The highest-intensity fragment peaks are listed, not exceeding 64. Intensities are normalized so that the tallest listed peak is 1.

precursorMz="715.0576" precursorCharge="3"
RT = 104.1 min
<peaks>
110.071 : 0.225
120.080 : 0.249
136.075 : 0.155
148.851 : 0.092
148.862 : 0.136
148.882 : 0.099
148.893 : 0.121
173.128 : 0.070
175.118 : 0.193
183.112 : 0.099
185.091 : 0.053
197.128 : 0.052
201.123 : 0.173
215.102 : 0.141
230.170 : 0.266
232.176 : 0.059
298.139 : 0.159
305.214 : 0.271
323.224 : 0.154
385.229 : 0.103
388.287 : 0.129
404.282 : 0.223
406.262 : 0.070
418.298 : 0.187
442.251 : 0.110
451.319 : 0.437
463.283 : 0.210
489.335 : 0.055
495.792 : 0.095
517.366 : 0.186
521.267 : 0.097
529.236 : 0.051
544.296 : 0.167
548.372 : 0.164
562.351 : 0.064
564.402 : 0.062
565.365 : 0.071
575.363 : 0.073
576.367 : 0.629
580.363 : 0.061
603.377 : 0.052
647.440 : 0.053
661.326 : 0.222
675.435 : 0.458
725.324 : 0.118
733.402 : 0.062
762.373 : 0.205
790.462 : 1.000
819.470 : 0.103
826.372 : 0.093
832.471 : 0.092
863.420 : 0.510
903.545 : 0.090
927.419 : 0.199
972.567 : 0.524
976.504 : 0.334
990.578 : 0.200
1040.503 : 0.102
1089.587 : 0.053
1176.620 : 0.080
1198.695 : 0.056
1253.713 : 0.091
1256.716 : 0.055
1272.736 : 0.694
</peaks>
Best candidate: [TMTpro]-TGIVDISILTTGM[Oxidation]SATSR
How sure: very strong, 99%
PTMs: a TMTpro tag on the N-terminus and oxidation on M13
Error: -0.8 ppm
Explained intensity: 51%
Backbone bonds with an ion: 13 of 17
Protein's organism: Mus musculus
Residues the ladder does not order: G12-M13, S14-S17
Peak labels:
<peaks>
110.071 : 0.225 (unknown)
120.080 : 0.249 (unknown)
136.075 : 0.155 (unknown)
148.851 : 0.092 (unknown)
148.862 : 0.136 (unknown)
148.882 : 0.099 (unknown)
148.893 : 0.121 (unknown)
173.128 : 0.070 (unknown)
175.118 : 0.193 (y1)
183.112 : 0.099 (unknown)
185.091 : 0.053 (unknown)
197.128 : 0.052 (unknown)
201.123 : 0.173 (unknown)
215.102 : 0.141 (unknown)
230.170 : 0.266 (unknown)
232.176 : 0.059 (unknown)
298.139 : 0.159 (unknown)
305.214 : 0.271 (tag ion)
323.224 : 0.154 (unknown)
385.229 : 0.103 (unknown)
388.287 : 0.129 (unknown)
404.282 : 0.223 (unknown)
406.262 : 0.070 (b1)
418.298 : 0.187 (unknown)
442.251 : 0.110 (unknown)
451.319 : 0.437 (unknown)
463.283 : 0.210 (b2)
489.335 : 0.055 (unknown)
495.792 : 0.095 (unknown)
517.366 : 0.186 (unknown)
521.267 : 0.097 (y5)
529.236 : 0.051 (unknown)
544.296 : 0.167 (unknown)
548.372 : 0.164 (a3)
562.351 : 0.064 (unknown)
564.402 : 0.062 (unknown)
565.365 : 0.071 (unknown)
575.363 : 0.073 (unknown)
576.367 : 0.629 (b3)
580.363 : 0.061 (unknown)
603.377 : 0.052 (unknown)
647.440 : 0.053 (a4)
661.326 : 0.222 (y7-CH4SO)
675.435 : 0.458 (b4)
725.324 : 0.118 (y7)
733.402 : 0.062 (unknown)
762.373 : 0.205 (y8-CH4SO)
790.462 : 1.000 (b5)
819.470 : 0.103 (unknown)
826.372 : 0.093 (y8)
832.471 : 0.092 (unknown)
863.420 : 0.510 (y9-CH4SO)
903.545 : 0.090 (b6)
927.419 : 0.199 (y9)
972.567 : 0.524 (b7-H2O)
976.504 : 0.334 (y10-CH4SO)
990.578 : 0.200 (b7)
1040.503 : 0.102 (y10)
1089.587 : 0.053 (y11-CH4SO)
1176.620 : 0.080 (y12-CH4SO)
1198.695 : 0.056 (unknown)
1253.713 : 0.091 (unknown)
1256.716 : 0.055 (unknown)
1272.736 : 0.694 (unknown)
</peaks>

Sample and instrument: The sample analysed here came from Mus musculus. The protease used was trypsin. Acquired on Orbitrap Fusion Lumos.